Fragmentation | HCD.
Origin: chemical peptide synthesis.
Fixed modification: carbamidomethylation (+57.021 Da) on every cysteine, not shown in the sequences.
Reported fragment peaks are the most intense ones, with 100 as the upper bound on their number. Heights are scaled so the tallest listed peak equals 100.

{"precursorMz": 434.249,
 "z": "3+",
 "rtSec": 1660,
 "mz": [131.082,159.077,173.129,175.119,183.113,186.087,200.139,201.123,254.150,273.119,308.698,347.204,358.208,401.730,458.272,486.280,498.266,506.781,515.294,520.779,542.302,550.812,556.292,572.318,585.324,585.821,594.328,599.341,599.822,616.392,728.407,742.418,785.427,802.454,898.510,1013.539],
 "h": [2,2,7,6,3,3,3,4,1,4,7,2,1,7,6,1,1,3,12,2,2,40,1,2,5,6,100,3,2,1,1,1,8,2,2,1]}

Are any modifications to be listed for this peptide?
None.

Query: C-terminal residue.
Arginine, i.e. R.

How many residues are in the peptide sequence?
12 residues.

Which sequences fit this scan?
ISANIGELRTAR (confidence 0.99)

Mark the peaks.
y11++ 594.328, y10++ 550.812, y9++ 515.294, y7-NH3 785.427, a2 173.129, y7++ 401.730, y5++ 308.698, y11-NH3++ 585.821, y1 175.119, y8++ 458.272, y11-H2O++ 585.324, b2 201.123, SAN internal 273.119, AN internal 186.087, y9-NH3++ 506.781, b2-H2O 183.113, SA-CO internal 131.082, SA internal 159.077, y8-NH3 898.510, y10-NH3++ 542.302, y7 802.454, y3 347.204, b3-H2O 254.150, y4-NH3 486.280, y6-NH3 728.407, y5 616.392

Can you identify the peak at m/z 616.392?
Identity of m/z 616.392: y5 - the last 5 residues (LRTAR), charge 1+.

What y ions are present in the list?
y1, y3, y5, y7, y8, y9, y10 and y11.